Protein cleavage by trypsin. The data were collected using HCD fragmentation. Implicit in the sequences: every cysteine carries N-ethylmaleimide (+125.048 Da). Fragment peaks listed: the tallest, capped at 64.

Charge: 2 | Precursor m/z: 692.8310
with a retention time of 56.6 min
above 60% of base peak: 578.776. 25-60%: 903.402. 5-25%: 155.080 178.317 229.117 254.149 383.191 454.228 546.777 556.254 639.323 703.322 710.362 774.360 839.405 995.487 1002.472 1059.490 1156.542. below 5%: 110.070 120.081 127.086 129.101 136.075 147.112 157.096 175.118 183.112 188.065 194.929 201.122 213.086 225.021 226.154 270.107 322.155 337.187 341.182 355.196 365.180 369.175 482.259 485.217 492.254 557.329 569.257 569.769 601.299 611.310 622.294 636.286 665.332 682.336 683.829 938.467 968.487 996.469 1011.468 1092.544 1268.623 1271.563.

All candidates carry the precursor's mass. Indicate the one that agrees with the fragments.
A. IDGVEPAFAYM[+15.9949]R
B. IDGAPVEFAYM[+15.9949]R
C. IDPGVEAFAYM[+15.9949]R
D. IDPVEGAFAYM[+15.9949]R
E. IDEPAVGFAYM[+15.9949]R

Option C: IDPGVEAFAYM[+15.9949]R. Matches (b and y ions) = 13 for A, 12 for B, 18 for C, 14 for D and 11 for E.

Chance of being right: 99%
Peak assignments: 120.081 (F immonium), 127.086 (int PG-CO), 129.101 (int GV-CO), 136.075 (Y immonium), 155.080 (int PG), 157.096 (int GV), 175.118 (y1), 201.122 (a2), 213.086 (int DP), 229.117 (b2), 254.149 (int PGV), 270.107 (int DPG), 322.155 (y2), 355.196 (a4), 365.180 (b4-H2O), 369.175 (int DPGV), 383.191 (b4), 454.228 (int PGVEA), 482.259 (b5), 485.217 (y3), 492.254 (y4-CH4SO), 546.777 (y10-CH4SO²⁺), 556.254 (y4), 569.769 (y10-H2O²⁺), 578.776 (y10²⁺), 601.299 (int PGVEAF), 611.310 (b6), 636.286 (y11²⁺), 639.323 (y5-CH4SO), 682.336 (b7), 683.829 (parent-H2O²⁺), 703.322 (y5), 710.362 (y6-CH4SO), 774.360 (y6), 839.405 (y7-CH4SO), 903.402 (y7), 938.467 (y8-CH4SO), 995.487 (y9-CH4SO), 1002.472 (y8), 1059.490 (y9), 1092.544 (y10-CH4SO), 1156.542 (y10), 1271.563 (y11)